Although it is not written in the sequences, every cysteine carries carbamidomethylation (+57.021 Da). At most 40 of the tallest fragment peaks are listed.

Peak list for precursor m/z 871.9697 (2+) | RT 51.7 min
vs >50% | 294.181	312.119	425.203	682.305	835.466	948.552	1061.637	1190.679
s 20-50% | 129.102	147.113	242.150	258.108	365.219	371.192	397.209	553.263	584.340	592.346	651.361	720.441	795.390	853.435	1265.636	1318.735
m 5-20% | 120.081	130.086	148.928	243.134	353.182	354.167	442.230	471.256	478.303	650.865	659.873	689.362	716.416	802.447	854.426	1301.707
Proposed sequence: (-17.03)-QAELQEILDKNIAFK (0.99)
Mods: cyclisation to pyroglutamate on the N-terminus
Mass error: -0.1 ppm
Cleavages seen: 12 of 14
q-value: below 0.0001
Measured neutral mass: 1741.925 Da
Fragment matches: 147.113 (y1) | 294.181 (y2) | 365.219 (y3) | 478.303 (y4) | 592.346 (y5) | 720.441 (y6) | 835.466 (y7) | 948.552 (y8) | 1061.637 (y9) | 1190.679 (y10) | 1318.735 (y11) | 659.873 (y11++) | 716.416 (y12++) | 312.119 (b3) | 425.203 (b4) | 553.263 (b5) | 682.305 (b6) | 795.390 (b7) | 1265.636 (b11) | 129.102 (y1-H2O) | 130.086 (y1-NH3) | 1301.707 (y11-NH3) | 650.865 (y11-H2O++) | 651.361 (y11-NH3++) | 397.209 (a4) | 242.150 (LQ internal) | 243.134 (EL internal) | 258.108 (QE internal) | 353.182 (ELQ-H2O internal) | 371.192 (ELQ internal) | 442.230 (AELQ internal) | 471.256 (LDKN internal) | 120.081 (immonium F)

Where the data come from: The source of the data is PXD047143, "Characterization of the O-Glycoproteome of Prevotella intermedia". Sample organism: Prevotella intermedia ATCC 25611 = DSM 20706. Digestion protease: trypsin. The measurements were made on Orbitrap Fusion Lumos.